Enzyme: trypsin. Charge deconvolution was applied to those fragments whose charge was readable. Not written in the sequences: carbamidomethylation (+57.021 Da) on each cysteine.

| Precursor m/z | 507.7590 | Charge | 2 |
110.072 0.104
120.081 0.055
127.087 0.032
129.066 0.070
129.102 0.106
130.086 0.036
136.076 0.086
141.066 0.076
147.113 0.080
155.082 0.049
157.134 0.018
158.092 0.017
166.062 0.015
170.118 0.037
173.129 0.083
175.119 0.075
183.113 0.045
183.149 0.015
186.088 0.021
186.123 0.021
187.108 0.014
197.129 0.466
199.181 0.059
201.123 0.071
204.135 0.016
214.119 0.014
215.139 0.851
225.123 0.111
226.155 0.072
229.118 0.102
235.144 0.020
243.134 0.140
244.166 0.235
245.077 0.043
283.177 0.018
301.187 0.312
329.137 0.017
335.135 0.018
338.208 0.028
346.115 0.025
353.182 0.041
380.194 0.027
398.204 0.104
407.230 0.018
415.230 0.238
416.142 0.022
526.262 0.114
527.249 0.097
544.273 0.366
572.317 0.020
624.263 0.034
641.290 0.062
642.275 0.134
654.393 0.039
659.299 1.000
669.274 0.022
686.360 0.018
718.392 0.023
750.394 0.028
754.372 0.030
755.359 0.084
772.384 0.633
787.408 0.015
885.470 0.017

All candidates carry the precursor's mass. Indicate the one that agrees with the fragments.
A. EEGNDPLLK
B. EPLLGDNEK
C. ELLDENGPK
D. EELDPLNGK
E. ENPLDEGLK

ELLDENGPK (C). Matched b and y ions by option: 2 for A, 2 for B, 9 for C, 3 for D and 2 for E.

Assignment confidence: 0.99
Fragment matches: [(147.11, "y1"), (244.17, "y2"), (301.19, "y3"), (415.23, "y4"), (544.27, "y5"), (659.30, "y6"), (772.38, "y7"), (885.47, "y8"), (243.13, "b2"), (129.10, "y1-H2O"), (130.09, "y1-NH3"), (226.16, "y2-H2O"), (283.18, "y3-H2O"), (398.20, "y4-NH3"), (526.26, "y5-H2O"), (527.25, "y5-NH3"), (641.29, "y6-H2O"), (642.28, "y6-NH3"), (754.37, "y7-H2O"), (755.36, "y7-NH3"), (225.12, "b2-H2O"), (338.21, "b3-H2O"), (215.14, "a2"), (127.09, "int(GP-CO)"), (155.08, "int(GP)"), (201.12, "int(LD-CO)"), (229.12, "int(LD)"), (245.08, "int(DE)"), (416.14, "int(DENG)")]